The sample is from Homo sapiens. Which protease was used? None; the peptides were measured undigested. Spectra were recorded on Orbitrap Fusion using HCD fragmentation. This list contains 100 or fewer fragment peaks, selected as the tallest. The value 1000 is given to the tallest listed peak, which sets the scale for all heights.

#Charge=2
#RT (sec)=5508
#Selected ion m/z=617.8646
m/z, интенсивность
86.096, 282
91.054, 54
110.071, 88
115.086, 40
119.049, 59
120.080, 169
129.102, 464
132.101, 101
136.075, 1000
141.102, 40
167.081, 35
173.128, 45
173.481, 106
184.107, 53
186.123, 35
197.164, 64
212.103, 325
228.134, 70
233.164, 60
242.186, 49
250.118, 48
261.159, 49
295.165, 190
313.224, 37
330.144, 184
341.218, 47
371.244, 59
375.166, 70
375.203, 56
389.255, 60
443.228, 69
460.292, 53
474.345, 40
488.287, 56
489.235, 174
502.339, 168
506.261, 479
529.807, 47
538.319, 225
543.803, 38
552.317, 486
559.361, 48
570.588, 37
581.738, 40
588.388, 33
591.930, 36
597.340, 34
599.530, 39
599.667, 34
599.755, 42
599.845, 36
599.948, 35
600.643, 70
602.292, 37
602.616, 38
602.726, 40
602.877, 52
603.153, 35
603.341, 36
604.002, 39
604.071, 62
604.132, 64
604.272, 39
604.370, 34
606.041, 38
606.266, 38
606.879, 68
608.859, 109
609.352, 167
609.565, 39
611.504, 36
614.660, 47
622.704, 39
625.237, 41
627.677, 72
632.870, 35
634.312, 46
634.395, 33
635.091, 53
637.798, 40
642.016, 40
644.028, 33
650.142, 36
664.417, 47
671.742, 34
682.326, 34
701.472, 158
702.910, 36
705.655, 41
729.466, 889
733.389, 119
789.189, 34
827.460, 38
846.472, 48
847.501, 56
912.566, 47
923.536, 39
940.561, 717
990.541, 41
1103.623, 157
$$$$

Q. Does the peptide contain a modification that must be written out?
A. None.

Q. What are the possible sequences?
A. {"KLFIGGLPNYL": "99%"}

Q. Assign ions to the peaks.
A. 132.101 y1 +L; 295.165 y2 +Y; 506.261 y4 +PN; 733.389 y7 +GGL; 846.472 y8 +I; 242.186 b2 +KL; 389.255 b3 +F; 502.339 b4 +I; 559.361 b5 +G; 729.466 b7 +GL; 940.561 b9 +PN; 1103.623 b10 +Y; 552.317 b10++; 489.235 y4-NH3; 371.244 b3-H2O; 923.536 b9-NH3; 543.803 b10-NH3++; 474.345 a4; 701.472 a7; 912.566 a9; 608.859 precursor-H2O++; 609.352 precursor-NH3++; 184.107 int PN-CO; 212.103 int PN; 228.134 int IGG; 233.164 int LF-CO; 261.159 int LF; 341.218 int IGGL; 375.166 int PNY; 375.203 int FIGG; 86.096 L/I immonium; 120.080 F immonium; 136.075 Y immonium

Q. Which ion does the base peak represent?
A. m/z 136.075: Y immonium, the immonium ion of tyrosine.